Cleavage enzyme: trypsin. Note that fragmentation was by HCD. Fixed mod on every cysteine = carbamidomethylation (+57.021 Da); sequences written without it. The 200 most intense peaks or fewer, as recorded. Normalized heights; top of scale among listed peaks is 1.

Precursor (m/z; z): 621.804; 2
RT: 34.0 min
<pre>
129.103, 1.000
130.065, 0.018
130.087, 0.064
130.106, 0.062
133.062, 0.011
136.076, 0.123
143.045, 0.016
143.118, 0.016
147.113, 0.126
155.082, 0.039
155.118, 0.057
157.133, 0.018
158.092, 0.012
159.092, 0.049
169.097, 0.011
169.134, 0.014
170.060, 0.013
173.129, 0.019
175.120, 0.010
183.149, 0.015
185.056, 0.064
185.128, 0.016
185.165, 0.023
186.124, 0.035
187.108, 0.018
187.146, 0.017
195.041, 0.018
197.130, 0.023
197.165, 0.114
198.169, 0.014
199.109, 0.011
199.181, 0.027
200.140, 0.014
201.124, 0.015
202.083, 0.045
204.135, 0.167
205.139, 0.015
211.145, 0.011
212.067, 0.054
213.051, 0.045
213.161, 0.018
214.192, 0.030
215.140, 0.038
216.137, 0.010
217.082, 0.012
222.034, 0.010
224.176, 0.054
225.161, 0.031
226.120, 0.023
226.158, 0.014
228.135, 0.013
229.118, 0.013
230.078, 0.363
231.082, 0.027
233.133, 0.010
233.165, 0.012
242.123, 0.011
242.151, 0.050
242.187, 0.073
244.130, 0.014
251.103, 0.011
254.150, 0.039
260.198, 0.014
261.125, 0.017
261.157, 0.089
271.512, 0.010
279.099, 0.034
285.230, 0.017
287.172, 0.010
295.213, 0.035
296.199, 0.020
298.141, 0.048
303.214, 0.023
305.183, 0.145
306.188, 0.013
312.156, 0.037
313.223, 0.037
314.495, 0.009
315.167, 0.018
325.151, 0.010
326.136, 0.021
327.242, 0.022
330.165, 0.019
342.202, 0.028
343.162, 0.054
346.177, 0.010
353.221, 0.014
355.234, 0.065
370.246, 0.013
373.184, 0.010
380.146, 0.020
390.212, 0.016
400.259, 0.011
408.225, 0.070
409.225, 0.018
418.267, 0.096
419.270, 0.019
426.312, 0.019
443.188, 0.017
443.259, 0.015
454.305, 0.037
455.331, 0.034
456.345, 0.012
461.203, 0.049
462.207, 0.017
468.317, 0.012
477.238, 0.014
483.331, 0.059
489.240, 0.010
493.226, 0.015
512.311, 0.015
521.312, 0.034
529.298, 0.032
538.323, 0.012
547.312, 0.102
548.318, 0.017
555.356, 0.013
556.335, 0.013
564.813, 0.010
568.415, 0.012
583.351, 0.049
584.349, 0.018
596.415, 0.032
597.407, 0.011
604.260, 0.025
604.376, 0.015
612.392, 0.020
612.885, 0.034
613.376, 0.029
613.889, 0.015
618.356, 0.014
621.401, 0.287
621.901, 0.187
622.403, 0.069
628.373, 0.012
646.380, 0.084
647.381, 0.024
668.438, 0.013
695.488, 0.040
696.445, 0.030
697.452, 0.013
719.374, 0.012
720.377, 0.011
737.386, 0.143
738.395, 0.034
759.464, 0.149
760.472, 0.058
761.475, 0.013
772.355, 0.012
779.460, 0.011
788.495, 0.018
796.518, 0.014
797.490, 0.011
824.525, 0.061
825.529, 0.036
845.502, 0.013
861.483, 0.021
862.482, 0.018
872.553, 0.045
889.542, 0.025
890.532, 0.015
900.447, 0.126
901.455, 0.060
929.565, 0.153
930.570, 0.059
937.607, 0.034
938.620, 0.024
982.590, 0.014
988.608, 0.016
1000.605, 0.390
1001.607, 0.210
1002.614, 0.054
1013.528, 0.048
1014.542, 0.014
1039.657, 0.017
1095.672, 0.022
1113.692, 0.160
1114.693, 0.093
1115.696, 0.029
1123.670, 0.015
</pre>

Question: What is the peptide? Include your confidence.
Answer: DNLYDTLFNK
ID confidence: 0.99
Alternative assignments: none found

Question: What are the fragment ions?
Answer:
ion	m/z
y1-H2O	129.103
y1-NH3	130.087
y1-H2O+i	130.106
immonium Y	136.076
y1	147.113
a2	202.083
b2-H2O	212.067
b2-NH3	213.051
b2	230.078
b2+i	231.082
y2-NH3	244.130
y2	261.157
internal-DTL-H2O	312.156
a3	315.167
b3-H2O	325.151
b3-NH3	326.136
internal-DTL	330.165
b3	343.162
internal-YDT	380.146
y3-H2O	390.212
y3	408.225
y3+i	409.225
internal-DTLF	477.238
y4	521.312
y6-H2O	719.374
y6-H2O+i	720.377
y6	737.386
y6+i	738.395
y7	900.447
y7+i	901.455
y8	1013.528
Further peaks fit a co-eluting peptide: KLAGILVELTGK, charge 2, m/z 621.40; its peaks: y2 204.135, b2 242.187, y3 305.183, b3 313.223, b4 370.246, y4 418.267, b5 483.331, y5 547.312, b6 596.415, y6 646.380, y7 759.464, b8 824.525, y8 872.553, y9 929.565, b9 937.607, y10 1000.605, b11 1095.672, y11 1113.692